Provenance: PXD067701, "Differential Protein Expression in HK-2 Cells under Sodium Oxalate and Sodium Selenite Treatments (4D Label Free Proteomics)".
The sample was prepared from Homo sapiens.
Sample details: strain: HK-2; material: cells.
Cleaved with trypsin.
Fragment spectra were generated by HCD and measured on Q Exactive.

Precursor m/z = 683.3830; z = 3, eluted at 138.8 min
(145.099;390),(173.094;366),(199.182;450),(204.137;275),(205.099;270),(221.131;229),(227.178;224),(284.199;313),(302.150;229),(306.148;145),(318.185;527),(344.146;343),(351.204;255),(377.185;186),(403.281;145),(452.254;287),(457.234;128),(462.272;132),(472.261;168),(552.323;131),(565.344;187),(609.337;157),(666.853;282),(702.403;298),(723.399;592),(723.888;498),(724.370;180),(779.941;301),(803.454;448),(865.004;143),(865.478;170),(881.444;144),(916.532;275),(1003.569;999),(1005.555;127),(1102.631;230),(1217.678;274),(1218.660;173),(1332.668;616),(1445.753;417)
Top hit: ATFGLILDDVSLTHLTFGK (confidence 0.99)
PTMs: none
Intensity explained: 81%
Bond coverage: 16 of 18
From protein: Prohibitin 1 (PHB1, P35232)
Protein positions: 159-177
Organism: Homo sapiens
Observed mass: 2047.127 Da
Specificity: one end was not made by the enzyme
Residues whose order the peaks leave open: A1-T2, G18-K19
What each peak is:
145.099 a(2)
173.094 b(2)
199.182 LI-CO internal
204.137 y(2)
205.099 FG internal
227.178 LI internal
284.199 GLI internal
302.150 b(3)-H2O
306.148 TFG internal
318.185 FGL internal
351.204 y(3)
377.185 b(4)
452.254 y(4)
457.234 ILDD internal
472.261 b(5)-H2O
565.344 y(5)
609.337 y(11)++
666.853 y(12)++
702.403 y(6)
723.399 y(13)++
779.941 y(14)++
803.454 y(7)
865.004 y(16)++
916.532 y(8)
1003.569 y(9)
1102.631 y(10)
1217.678 y(11)
1332.668 y(12)
1445.753 y(13)